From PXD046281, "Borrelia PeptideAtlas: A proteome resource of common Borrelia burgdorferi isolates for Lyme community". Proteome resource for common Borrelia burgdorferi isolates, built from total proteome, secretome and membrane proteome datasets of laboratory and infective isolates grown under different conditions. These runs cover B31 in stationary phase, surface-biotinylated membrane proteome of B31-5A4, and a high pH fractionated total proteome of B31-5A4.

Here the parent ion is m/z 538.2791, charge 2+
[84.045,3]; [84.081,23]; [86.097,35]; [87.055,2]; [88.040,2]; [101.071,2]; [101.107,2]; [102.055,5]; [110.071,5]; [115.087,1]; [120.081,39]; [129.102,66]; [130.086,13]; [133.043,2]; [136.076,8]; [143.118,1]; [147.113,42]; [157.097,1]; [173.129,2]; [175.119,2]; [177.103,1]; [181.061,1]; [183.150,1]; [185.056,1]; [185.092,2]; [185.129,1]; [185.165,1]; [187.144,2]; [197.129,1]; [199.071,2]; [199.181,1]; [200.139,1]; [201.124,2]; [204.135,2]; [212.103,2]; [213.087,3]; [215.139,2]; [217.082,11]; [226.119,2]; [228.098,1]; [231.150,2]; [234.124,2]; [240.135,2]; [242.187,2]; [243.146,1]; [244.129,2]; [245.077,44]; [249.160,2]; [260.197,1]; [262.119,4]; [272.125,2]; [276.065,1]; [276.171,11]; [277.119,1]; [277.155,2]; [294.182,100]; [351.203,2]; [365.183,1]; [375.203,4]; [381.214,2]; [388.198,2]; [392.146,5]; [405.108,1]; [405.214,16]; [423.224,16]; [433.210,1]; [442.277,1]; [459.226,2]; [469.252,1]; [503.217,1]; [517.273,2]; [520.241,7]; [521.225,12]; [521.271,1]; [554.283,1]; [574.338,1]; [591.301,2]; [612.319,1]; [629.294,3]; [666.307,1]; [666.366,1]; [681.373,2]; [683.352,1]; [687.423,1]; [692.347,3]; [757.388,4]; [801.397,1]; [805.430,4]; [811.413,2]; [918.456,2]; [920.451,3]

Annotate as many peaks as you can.
147.11 y1 +K; 294.18 y2 +F; 351.20 y3 +G; 629.29 y5 +YD; 757.39 y6 +K; 920.45 y7 +Y; 129.10 y1-H2O; 130.09 y1-NH3; 276.17 y2-H2O; 277.16 y2-NH3; 84.08 immonium K-NH3; 86.10 immonium L/I; 88.04 immonium D; 101.11 immonium K; 120.08 immonium F; 136.08 immonium Y

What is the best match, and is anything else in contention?
(+42.01)-LYKYDGFK (high)

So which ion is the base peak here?
m/z 294.182 is due to y2, that is, the last 2 residues (FK), charge 1+.

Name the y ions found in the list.
y1, y2, y3, y5, y6 and y7.

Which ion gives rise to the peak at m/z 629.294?
The peak at m/z 629.294 is y5: the last 5 residues (YDGFK), charge 1+.